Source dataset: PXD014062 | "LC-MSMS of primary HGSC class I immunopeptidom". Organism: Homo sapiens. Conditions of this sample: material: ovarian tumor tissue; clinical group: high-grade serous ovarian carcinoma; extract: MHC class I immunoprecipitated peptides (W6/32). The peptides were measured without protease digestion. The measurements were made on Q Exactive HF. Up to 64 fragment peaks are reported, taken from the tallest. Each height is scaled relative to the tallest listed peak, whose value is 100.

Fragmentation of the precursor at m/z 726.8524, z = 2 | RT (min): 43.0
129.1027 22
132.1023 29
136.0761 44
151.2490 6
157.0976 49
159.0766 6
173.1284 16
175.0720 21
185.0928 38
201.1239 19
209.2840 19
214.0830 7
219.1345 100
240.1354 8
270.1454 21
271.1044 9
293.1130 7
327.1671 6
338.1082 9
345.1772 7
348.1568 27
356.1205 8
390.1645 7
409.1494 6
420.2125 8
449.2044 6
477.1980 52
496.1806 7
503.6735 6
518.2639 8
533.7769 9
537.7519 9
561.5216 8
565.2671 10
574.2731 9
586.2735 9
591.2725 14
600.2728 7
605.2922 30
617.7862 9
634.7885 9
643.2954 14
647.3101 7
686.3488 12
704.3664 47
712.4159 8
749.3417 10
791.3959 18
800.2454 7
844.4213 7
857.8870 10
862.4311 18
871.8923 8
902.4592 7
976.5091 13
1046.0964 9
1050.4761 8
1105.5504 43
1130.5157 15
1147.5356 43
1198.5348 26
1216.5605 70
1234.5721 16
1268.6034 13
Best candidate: SPYEKVSAGNGGSSL, probability 99%
Modified residues: none
Formula: C61H97N17O24
Error: +0.7 ppm
Explained intensity: 73%
Bond coverage: 11 of 14
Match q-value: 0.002
Protein: Mucin-1 (MUC1, P15941)
Position in protein: 1227-1241
Species: Homo sapiens
Precursor neutral mass: 1451.690 Da
Order not fixed by the main ion series: S1-P2, G9-N10
Ion assignments:
129.1027 22 unknown
132.1023 29 y1
136.0761 44 imm. Y
151.2490 6 unknown
157.0976 49 a2
159.0766 6 int SA
173.1284 16 unknown
175.0720 21 int SS
185.0928 38 b2
201.1239 19 y2-H2O
209.2840 19 unknown
214.0830 7 unknown
219.1345 100 y2
240.1354 8 unknown
270.1454 21 unknown
271.1044 9 unknown
293.1130 7 int YE
327.1671 6 unknown
338.1082 9 unknown
345.1772 7 y4-H2O
348.1568 27 b3
356.1205 8 unknown
390.1645 7 int PYE
409.1494 6 unknown
420.2125 8 y5
449.2044 6 a4
477.1980 52 b4
496.1806 7 unknown
503.6735 6 unknown
518.2639 8 int PYEK
533.7769 9 unknown
537.7519 9 unknown
561.5216 8 unknown
565.2671 10 b12-H2O²⁺
574.2731 9 b12²⁺
586.2735 9 unknown
591.2725 14 y7
600.2728 7 unknown
605.2922 30 b5
617.7862 9 b13²⁺
634.7885 9 unknown
643.2954 14 unknown
647.3101 7 unknown
686.3488 12 b6-H2O
704.3664 47 b6
712.4159 8 unknown
749.3417 10 y9
791.3959 18 b7
800.2454 7 unknown
844.4213 7 b8-H2O
857.8870 10 unknown
862.4311 18 b8
871.8923 8 unknown
902.4592 7 unknown
976.5091 13 y11
1046.0964 9 unknown
1050.4761 8 unknown
1105.5504 43 y12
1130.5157 15 b12-NH3
1147.5356 43 b12
1198.5348 26 unknown
1216.5605 70 b13-H2O
1234.5721 16 b13
1268.6034 13 y13